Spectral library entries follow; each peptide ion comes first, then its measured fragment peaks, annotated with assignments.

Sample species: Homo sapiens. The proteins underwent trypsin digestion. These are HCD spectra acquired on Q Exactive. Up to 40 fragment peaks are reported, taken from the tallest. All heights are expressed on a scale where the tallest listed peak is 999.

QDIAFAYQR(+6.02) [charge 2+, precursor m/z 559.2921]
Mz 101.072 Int 276 [a1]; Mz 120.081 Int 203 [immonium F]
Mz 136.076 Int 788 [immonium Y]; Mz 181.062 Int 131
Mz 181.139 Int 276 [y1]; Mz 198.088 Int 211
Mz 207.113 Int 97; Mz 216.098 Int 123 [a2]
Mz 219.113 Int 95 [int(AF)]; Mz 226.083 Int 555 [b2-H2O]
Mz 227.067 Int 163 [b2-NH3]; Mz 244.094 Int 472 [b2]
Mz 292.130 Int 101 [int(YQ)]; Mz 292.171 Int 125 [y2-NH3]
Mz 309.198 Int 107 [y2]; Mz 312.156 Int 262
Mz 339.168 Int 166 [b3-H2O]; Mz 340.150 Int 348 [b3-NH3]
Mz 357.177 Int 143 [b3]; Mz 410.205 Int 92 [b4-H2O]
Mz 411.188 Int 175 [b4-NH3]; Mz 416.226 Int 93
Mz 455.237 Int 104 [y3-NH3]; Mz 472.263 Int 262 [y3]
Mz 520.249 Int 354; Mz 529.316 Int 103
Mz 543.300 Int 713 [y4]; Mz 550.287 Int 360 [prec-H2O²⁺]
Mz 582.288 Int 143; Mz 591.288 Int 107
Mz 642.395 Int 168; Mz 648.308 Int 442
Mz 681.358 Int 125; Mz 690.368 Int 879 [y5]
Mz 719.348 Int 182; Mz 741.461 Int 96
Mz 761.405 Int 999 [y6]; Mz 874.490 Int 463 [y7]
Mz 899.527 Int 146; Mz 989.520 Int 165 [y8]
Chance of being right: 0.99